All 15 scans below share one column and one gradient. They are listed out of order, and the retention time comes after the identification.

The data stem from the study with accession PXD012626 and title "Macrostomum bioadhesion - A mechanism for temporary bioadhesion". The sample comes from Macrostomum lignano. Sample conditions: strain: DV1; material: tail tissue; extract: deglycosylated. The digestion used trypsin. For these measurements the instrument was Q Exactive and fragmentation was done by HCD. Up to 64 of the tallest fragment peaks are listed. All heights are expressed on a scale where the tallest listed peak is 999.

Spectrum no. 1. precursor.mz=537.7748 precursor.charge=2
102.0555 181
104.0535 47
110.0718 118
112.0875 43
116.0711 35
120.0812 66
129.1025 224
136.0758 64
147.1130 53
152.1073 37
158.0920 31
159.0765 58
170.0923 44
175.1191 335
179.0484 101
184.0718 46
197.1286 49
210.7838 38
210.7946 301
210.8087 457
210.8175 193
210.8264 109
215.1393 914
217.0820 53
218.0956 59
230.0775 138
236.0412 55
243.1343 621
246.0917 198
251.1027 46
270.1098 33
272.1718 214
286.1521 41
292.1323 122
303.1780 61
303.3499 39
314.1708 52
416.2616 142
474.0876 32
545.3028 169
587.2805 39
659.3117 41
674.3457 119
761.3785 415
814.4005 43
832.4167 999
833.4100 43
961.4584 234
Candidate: LEASEELQR
Certainty: 99%
Peak identities: 102.06: imm(E); 112.09: imm(R-NH3); 158.09: y1-NH3; 159.08: int. AS; 175.12: y1; 215.14: a2; 217.08: int. SE; 243.13: b2; 286.15: y2-NH3; 303.18: y2; 314.17: b3; 416.26: y3; 545.30: y4; 674.35: y5; 761.38: y6; 814.40: y7-H2O; 832.42: y7; 961.46: y8
Retention time: 25.3 min

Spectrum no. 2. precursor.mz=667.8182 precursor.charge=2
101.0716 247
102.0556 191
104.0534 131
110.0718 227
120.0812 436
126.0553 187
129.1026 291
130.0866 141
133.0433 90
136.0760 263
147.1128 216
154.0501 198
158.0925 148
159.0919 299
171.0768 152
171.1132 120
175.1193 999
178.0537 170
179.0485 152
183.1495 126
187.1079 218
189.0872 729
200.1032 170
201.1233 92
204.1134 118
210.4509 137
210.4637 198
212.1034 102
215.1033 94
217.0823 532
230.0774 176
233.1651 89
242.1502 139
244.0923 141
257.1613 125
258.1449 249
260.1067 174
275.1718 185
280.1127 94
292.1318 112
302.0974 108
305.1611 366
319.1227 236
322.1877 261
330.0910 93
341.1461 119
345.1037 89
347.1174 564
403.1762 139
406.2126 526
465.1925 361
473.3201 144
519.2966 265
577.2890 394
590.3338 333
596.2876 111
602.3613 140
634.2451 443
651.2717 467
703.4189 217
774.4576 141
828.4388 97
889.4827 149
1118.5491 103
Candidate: SENDDALAIMQK
Certainty: 99%
Peak identities: 101.07: imm(Q); 102.06: imm(E); 104.05: imm(M); 129.10: y1-H2O; 130.09: y1-NH3; 147.11: y1; 189.09: a2; 217.08: b2; 257.16: y2-H2O; 258.14: y2-NH3; 275.17: y2; 302.10: int. DDA; 345.10: int. NDD; 406.21: y3; 519.30: y4; 590.33: y5; 703.42: y6; 774.46: y7; 889.48: y8; 1118.55: y10
Retention time: 37.4 min

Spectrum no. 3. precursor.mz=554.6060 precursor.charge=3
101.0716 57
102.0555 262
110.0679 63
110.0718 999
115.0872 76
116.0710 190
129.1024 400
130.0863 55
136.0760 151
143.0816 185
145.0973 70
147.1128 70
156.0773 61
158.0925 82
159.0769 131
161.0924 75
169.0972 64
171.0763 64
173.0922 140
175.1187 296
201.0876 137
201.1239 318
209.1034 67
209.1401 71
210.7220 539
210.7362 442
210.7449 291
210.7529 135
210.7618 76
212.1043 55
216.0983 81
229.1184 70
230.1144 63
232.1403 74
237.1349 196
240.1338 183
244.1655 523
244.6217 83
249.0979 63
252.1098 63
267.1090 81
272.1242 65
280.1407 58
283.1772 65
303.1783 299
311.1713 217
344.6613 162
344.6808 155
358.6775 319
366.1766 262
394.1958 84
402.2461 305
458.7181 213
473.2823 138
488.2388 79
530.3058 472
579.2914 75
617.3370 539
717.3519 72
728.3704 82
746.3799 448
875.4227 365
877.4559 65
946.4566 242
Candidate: VEHVNHAEESGAVAGR
Certainty: 99%
Peak identities: 102.06: imm(E); 110.07: imm(H); 158.09: y1-NH3; 173.09: int. AE-CO; 175.12: y1; 201.09: int. AE; 201.12: a2; 209.10: int. HA; 209.14: int. HV-CO; 216.10: int. SGA; 229.12: b2; 232.14: y2; 237.13: int. HV; 249.10: int. EH-H2O; 252.11: int. NH; 267.11: int. EH; 303.18: y3; 358.68: b6++; 366.18: b3; 394.20: b7++; 402.25: y4; 458.72: b8++; 473.28: y5; 488.24: int. HVNH; 530.31: y6; 579.29: b5; 617.34: y7; 717.35: y14++; 728.37: y8-H2O; 746.38: y8; 875.42: y9; 946.46: y10
Retention time: 16.8 min

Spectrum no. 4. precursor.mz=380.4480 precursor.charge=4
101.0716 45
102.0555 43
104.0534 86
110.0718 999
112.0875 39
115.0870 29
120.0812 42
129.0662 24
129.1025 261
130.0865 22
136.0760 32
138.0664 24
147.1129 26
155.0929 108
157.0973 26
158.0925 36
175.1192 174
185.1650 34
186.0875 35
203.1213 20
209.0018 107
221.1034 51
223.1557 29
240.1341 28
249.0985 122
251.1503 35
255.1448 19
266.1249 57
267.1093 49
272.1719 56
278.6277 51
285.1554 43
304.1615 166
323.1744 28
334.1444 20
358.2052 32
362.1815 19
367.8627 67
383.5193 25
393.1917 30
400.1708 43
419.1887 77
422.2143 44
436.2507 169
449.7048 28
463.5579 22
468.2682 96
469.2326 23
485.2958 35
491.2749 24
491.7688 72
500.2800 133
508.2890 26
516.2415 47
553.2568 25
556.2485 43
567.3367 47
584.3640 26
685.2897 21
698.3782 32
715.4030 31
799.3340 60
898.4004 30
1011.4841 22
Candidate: LKEHLVNEHDER
Certainty: 99%
Peak identities: 102.06: imm(E); 110.07: imm(H); 112.09: imm(R-NH3); 158.09: y1-NH3; 175.12: y1; 186.09: y4+++; 223.16: int. HL-CO; 249.10: int. EH-H2O; 251.15: int. HL; 267.11: int. EH; 278.63: y4++; 304.16: y2; 334.14: y5-H2O++; 383.52: y9+++; 400.17: y6++; 419.19: y3; 449.70: y7++; 469.23: y11+++; 508.29: b4; 556.25: y4; 685.29: y5; 799.33: y6; 898.40: y7; 1011.48: y8
Retention time: 17.5 min

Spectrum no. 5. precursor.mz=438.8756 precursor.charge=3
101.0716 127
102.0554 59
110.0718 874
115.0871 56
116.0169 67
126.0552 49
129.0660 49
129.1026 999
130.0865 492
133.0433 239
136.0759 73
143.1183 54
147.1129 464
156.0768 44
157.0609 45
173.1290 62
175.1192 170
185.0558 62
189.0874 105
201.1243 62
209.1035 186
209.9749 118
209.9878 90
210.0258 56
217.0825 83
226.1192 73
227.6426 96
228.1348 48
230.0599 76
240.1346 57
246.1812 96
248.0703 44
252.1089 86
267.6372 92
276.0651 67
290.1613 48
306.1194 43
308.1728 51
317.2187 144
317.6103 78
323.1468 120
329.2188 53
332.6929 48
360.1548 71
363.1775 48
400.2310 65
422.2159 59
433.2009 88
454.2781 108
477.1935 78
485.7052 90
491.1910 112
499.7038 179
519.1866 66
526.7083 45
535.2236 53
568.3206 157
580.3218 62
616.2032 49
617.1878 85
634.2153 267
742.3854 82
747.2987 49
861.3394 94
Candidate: C(cam)DKDDINHAVK
Certainty: 99%
Peak identities: 110.07: imm(H); 129.10: y1-H2O; 130.09: y1-NH3; 133.04: a1; 147.11: y1; 209.10: int. HA; 227.64: y4++; 228.13: int. IN; 246.18: y2; 248.07: a2; 252.11: int. NH; 276.07: b2; 308.17: int. HAV; 317.22: y3; 317.61: b5++; 323.15: int. NHA; 332.69: y6-NH3++; 422.22: int. NHAV; 433.20: p-NH3+++; 454.28: y4; 491.19: b8-NH3++; 499.70: b8++; 519.19: b4; 526.71: b9-NH3++; 535.22: b9++; 568.32: y5; 616.20: b5-H2O; 617.19: b5-NH3; 634.22: b5; 747.30: b6; 861.34: b7
Retention time: 16.3 min

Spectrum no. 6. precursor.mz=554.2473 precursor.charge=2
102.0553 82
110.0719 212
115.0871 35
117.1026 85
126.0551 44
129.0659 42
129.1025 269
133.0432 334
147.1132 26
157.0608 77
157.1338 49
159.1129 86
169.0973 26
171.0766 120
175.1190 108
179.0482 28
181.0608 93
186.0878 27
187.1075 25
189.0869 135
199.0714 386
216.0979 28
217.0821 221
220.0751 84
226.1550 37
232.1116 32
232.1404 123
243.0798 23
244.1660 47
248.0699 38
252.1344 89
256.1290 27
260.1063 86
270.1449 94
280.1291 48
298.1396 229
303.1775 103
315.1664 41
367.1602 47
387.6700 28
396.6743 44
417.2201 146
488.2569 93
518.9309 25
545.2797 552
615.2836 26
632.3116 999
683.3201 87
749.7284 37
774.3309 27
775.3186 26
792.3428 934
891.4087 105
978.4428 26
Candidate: ESVC(cam)SGANAGR
Certainty: 99%
Peak identities: 102.06: a1; 129.07: int. GA; 133.04: imm(C(cam)); 159.11: int. SV-CO; 169.10: int. SV-H2O; 175.12: y1; 186.09: int. AN; 187.11: int. SV; 189.09: a2; 199.07: b2-H2O; 216.10: int. SGA; 217.08: b2; 220.08: int. C(cam)S-CO; 232.11: int. VC(cam)-CO; 232.14: y2; 248.07: int. C(cam)S; 260.11: int. VC(cam); 298.14: b3-H2O; 303.18: y3; 387.67: y8-H2O++; 396.67: y8++; 417.22: y4; 488.26: y5; 545.28: y6; 615.28: y7-NH3; 632.31: y7; 774.33: y8-H2O; 775.32: y8-NH3; 792.34: y8; 891.41: y9; 978.44: y10
Retention time: 15.8 min

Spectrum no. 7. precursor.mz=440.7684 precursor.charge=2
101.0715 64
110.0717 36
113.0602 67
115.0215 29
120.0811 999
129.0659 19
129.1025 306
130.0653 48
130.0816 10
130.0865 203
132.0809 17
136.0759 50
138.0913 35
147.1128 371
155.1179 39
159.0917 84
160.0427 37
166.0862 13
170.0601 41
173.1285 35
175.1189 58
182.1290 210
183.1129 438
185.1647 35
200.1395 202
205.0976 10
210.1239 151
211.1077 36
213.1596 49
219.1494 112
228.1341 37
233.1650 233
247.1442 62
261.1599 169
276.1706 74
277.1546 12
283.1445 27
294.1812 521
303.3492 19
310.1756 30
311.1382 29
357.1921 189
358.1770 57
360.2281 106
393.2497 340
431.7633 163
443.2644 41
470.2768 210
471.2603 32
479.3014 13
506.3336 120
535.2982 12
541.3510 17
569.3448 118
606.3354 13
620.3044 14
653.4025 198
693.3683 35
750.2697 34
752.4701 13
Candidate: QVFIVFK
Certainty: 99%
Peak identities: 101.07: a1; 120.08: imm(F); 129.10: y1-H2O; 130.09: y1-NH3; 147.11: y1; 185.16: int. IV-CO; 200.14: a2; 210.12: b2-H2O; 211.11: b2-NH3; 213.16: int. IV; 219.15: int. VF-CO; 228.13: b2; 233.17: int. FI-CO; 247.14: int. VF; 261.16: int. FI; 276.17: y2-H2O; 277.15: y2-NH3; 294.18: y2; 357.19: b3-H2O; 358.18: b3-NH3; 360.23: int. VFI; 393.25: y3; 431.76: p-H2O++; 470.28: b4-H2O; 471.26: b4-NH3; 506.33: y4; 569.34: b5-H2O; 653.40: y5; 752.47: y6
Retention time: 45.9 min

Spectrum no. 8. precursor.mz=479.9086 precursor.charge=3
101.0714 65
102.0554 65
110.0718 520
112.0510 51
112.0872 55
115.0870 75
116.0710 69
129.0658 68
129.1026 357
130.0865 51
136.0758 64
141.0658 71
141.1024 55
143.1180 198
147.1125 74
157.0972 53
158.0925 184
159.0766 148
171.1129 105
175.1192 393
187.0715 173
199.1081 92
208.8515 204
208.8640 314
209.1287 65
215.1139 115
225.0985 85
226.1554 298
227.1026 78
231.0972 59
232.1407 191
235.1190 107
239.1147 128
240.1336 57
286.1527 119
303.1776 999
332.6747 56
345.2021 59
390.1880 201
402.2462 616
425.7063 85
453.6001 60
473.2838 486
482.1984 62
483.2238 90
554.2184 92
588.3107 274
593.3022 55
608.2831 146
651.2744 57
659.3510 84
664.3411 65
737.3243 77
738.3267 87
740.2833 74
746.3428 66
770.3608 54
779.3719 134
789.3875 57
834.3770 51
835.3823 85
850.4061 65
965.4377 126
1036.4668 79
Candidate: KPHTEADADAVAGR
Certainty: 99%
Peak identities: 101.07: int. AG-CO; 102.06: imm(E); 110.07: imm(H); 112.09: imm(R-NH3); 129.07: int. AG; 143.12: int. AV-CO; 158.09: y1-NH3; 159.08: int. AD-CO; 171.11: int. AV; 175.12: y1; 187.07: int. AD; 209.13: b2-NH3; 215.11: y2-NH3; 226.16: b2; 231.10: int. TE; 232.14: y2; 235.12: int. PH; 239.11: int. HT; 286.15: y3-NH3; 303.18: y3; 332.67: b6++; 345.20: b3-H2O; 390.19: b7++; 402.25: y4; 425.71: b8++; 473.28: y5; 483.22: b9++; 588.31: y6; 593.30: b5; 651.27: int. PHTEAD; 659.35: y7; 664.34: b6; 779.37: b7; 850.41: b8; 965.44: b9; 1036.47: b10
Retention time: 16.6 min

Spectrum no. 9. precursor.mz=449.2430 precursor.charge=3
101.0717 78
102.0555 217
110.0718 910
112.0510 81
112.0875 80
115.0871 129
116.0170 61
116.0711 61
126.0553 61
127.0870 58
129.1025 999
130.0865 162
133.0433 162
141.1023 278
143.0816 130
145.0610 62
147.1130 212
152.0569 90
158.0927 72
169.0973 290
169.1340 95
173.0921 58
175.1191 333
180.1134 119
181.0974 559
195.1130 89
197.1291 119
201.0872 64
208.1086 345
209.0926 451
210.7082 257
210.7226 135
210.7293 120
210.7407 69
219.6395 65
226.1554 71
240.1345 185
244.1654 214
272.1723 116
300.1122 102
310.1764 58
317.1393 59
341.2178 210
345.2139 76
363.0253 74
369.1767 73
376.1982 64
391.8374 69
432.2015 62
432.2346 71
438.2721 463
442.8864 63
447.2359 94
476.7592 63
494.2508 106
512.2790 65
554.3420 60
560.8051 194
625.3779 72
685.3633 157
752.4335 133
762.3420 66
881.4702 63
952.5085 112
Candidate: QPPAAEGEKPPPK
Certainty: 99%
Peak identities: 101.07: a1; 102.06: imm(E); 129.10: y1-H2O; 130.09: y1-NH3; 147.11: y1; 208.11: b2-H2O; 209.09: b2-NH3; 219.64: y4++; 226.16: y2-H2O; 240.13: int. PAA; 244.17: y2; 341.22: y3; 369.18: int. PAAE; 376.20: b4-H2O; 432.23: y8-H2O++; 438.27: y4; 447.24: b5-H2O; 476.76: y9++; 494.25: b10-H2O++; 512.28: y10++; 560.81: y11++; 752.43: y7; 762.34: b8-H2O; 881.47: y8; 952.51: y9
Retention time: 15.4 min

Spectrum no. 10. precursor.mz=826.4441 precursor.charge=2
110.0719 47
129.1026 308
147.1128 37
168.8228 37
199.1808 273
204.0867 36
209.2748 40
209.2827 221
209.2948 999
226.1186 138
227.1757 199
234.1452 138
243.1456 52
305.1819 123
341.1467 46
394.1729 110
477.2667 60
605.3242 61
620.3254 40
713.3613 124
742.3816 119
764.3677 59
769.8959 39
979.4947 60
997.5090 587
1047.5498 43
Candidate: LIADNKPSAHGATAASK
Certainty: 99%
Peak identities: 110.07: imm(H); 129.10: y1-H2O; 147.11: y1; 199.18: a2; 227.18: b2; 234.15: y2; 243.15: int. NK; 305.18: y3; 477.27: y5; 605.32: y7; 620.33: y13++; 713.36: y15++; 742.38: y8; 769.90: y16++; 979.49: y11-H2O; 997.51: y11; 1047.55: b10
Retention time: 17.2 min

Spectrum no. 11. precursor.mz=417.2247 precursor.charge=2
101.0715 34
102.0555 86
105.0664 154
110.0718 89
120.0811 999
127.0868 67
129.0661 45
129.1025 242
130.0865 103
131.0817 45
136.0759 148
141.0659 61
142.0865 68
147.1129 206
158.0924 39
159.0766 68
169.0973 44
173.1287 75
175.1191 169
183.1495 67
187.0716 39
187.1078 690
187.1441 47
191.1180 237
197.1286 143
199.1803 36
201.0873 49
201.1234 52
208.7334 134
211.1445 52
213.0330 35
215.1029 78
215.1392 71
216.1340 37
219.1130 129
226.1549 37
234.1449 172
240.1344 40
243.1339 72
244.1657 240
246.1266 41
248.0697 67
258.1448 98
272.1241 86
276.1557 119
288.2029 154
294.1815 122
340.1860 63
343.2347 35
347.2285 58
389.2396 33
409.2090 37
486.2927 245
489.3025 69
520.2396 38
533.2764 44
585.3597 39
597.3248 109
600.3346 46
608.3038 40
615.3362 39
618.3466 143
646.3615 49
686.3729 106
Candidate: FAEPIEK
Certainty: 99%
Peak identities: 102.06: imm(E); 120.08: imm(F); 129.10: y1-H2O; 130.09: y1-NH3; 147.11: y1; 191.12: a2; 219.11: b2; 258.14: y2-H2O; 276.16: y2; 340.19: int. EPI; 389.24: y3; 486.29: y4; 597.32: y5-H2O; 615.34: y5; 686.37: y6
Retention time: 25.9 min

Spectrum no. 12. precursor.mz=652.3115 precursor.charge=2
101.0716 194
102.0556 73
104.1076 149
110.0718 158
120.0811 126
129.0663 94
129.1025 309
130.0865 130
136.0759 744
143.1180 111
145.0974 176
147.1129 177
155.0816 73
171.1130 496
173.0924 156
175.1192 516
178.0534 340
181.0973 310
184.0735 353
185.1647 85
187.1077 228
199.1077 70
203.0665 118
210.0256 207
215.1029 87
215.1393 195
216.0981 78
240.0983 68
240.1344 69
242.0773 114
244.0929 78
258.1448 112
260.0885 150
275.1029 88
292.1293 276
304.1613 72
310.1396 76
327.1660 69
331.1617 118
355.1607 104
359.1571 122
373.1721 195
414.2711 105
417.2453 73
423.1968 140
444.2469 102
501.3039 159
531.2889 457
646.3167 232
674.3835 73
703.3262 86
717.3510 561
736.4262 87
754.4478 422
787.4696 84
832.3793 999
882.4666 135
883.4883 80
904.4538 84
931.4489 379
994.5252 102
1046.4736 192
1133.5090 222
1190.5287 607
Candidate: IGSDVDADNLER
Certainty: 99%
Peak identities: 102.06: imm(E); 143.12: a2; 171.11: b2; 175.12: y1; 187.11: int. DV-CO; 203.07: int. SD; 215.10: int. DV; 240.13: b3-H2O; 242.08: int. GSD-H2O; 258.14: b3; 260.09: int. GSD; 304.16: y2; 355.16: b4-H2O; 359.16: int. GSDV; 373.17: b4; 417.25: y3; 531.29: y4; 646.32: y5; 717.35: y6; 832.38: y7; 931.45: y8; 1046.47: y9; 1133.51: y10; 1190.53: y11
Retention time: 28.4 min

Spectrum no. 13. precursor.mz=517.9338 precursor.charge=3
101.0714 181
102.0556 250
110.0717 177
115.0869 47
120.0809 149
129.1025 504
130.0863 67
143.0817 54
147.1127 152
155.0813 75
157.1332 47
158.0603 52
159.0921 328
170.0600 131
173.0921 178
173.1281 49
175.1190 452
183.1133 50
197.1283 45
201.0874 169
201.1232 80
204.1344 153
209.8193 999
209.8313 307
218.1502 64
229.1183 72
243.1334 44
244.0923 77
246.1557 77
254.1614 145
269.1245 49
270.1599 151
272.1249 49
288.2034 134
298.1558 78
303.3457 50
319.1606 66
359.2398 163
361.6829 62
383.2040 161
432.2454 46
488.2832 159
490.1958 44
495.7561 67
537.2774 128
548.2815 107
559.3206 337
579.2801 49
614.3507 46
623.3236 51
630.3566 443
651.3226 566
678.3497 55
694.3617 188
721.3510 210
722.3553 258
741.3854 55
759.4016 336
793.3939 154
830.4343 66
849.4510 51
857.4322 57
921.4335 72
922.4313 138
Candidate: RPEPGNAAEAAELAR
Certainty: 99%
Peak identities: 102.06: imm(E); 175.12: y1; 246.16: y2; 254.16: b2; 269.12: int. PGN; 272.12: int. AAE; 359.24: y3; 361.68: b7++; 383.20: b3; 488.28: y4; 537.28: b5; 559.32: y5; 623.32: a6; 630.36: y6; 651.32: b6; 694.36: a7; 722.36: b7; 741.39: y7-H2O; 759.40: y7; 793.39: b8; 830.43: y8; 922.43: b9
Retention time: 27.0 min

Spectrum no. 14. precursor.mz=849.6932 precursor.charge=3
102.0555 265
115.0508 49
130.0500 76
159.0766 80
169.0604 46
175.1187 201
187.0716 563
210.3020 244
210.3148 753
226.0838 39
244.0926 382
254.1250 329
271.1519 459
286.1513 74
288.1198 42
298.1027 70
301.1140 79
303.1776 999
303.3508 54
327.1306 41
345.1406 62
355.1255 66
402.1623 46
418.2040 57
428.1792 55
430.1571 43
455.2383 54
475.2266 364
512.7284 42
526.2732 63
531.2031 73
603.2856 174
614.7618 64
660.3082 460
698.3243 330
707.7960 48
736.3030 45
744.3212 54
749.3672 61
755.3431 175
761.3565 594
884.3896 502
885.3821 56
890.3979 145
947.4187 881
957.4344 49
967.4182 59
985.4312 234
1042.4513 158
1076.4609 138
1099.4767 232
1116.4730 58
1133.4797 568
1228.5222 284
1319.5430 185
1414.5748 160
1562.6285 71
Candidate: NRPSAGDGETGGEGEGEGETGQGDQR
Certainty: 99%
Peak identities: 102.06: imm(E); 115.05: int. GG; 159.08: int. SA; 169.06: int. GE-H2O; 175.12: y1; 187.07: int. GE; 244.09: int. DQ; 254.13: b2-NH3; 271.15: b2; 286.15: y2-NH3; 288.12: int. GET; 301.11: int. QGD; 303.18: y2; 345.14: int. GETG; 418.20: y3; 428.18: int. PSAGD; 455.24: b4; 475.23: y4; 512.73: b11-H2O++; 526.27: b5; 603.29: y5; 614.76: b13++; 660.31: y6; 698.32: b7; 707.80: b15++; 736.30: b16++; 744.32: y7-NH3; 755.34: b8; 761.36: y7; 884.39: b9; 890.40: y8; 947.42: y9; 957.43: a10; 967.42: b10-H2O; 985.43: b10; 1042.45: b11; 1076.46: y10; 1099.48: b12; 1133.48: y11; 1228.52: b13; 1319.54: y13; 1414.57: b15; 1562.63: y16
Retention time: 17.4 min

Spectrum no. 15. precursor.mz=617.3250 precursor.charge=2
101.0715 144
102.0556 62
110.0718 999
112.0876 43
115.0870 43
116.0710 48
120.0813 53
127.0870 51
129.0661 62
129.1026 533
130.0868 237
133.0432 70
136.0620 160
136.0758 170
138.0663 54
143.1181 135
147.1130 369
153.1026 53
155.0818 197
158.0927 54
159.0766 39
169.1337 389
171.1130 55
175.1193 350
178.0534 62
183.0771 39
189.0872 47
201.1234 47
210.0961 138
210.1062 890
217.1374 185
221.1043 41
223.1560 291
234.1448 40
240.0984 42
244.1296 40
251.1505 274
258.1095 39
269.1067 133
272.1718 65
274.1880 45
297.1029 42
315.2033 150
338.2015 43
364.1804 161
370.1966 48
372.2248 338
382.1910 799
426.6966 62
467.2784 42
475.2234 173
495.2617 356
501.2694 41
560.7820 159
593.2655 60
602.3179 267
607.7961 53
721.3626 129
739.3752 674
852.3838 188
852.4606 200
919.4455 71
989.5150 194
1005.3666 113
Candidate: LMHIHTEGPAK
Certainty: 99%
Peak identities: 102.06: imm(E); 110.07: imm(H); 127.09: int. GP-CO; 129.10: y1-H2O; 130.09: y1-NH3; 147.11: y1; 155.08: int. GP; 201.12: y2-NH3; 217.14: a2; 223.16: int. HI-CO; 251.15: int. HI; 269.11: int. MH; 315.20: y3; 364.18: b3-H2O; 372.22: y4; 382.19: b3; 495.26: y9++; 501.27: y5; 560.78: y10++; 602.32: y6; 721.36: y7-H2O; 739.38: y7; 852.46: y8; 919.45: b8; 989.52: y9
Retention time: 21.6 min